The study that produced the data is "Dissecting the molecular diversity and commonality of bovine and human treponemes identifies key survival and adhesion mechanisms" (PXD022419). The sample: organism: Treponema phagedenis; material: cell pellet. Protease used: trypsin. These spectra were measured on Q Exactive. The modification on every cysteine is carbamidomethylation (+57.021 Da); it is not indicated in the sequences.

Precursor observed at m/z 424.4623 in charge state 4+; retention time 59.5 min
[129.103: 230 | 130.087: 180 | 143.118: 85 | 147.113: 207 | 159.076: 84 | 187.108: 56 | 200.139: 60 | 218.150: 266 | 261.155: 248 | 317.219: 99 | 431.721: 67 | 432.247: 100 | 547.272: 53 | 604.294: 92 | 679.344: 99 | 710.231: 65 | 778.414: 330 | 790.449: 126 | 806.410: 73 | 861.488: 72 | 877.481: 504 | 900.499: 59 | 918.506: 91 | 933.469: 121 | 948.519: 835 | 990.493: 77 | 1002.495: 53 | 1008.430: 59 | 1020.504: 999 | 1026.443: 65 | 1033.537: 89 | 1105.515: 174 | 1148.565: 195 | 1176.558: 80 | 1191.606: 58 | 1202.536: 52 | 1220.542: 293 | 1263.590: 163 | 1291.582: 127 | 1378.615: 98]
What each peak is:
y1-H2O: 129.103
y1-NH3: 130.087
y1: 147.113
b2: 159.076
y2-H2O: 200.139
y2: 218.150
y3: 317.219
y4: 432.247
y5: 547.272
y6: 604.294
b10-H2O: 1002.495
y10-H2O: 1008.430
b10: 1020.504
y10: 1026.443
b12: 1148.565
b13: 1263.590
b14: 1378.615
Putative peptide: SAGINLIVVDAGDDVAK with a calcium ion in place of two protons (+37.947 Da) (unlocalised) [0.90]
Precursor neutral mass: 1693.820 Da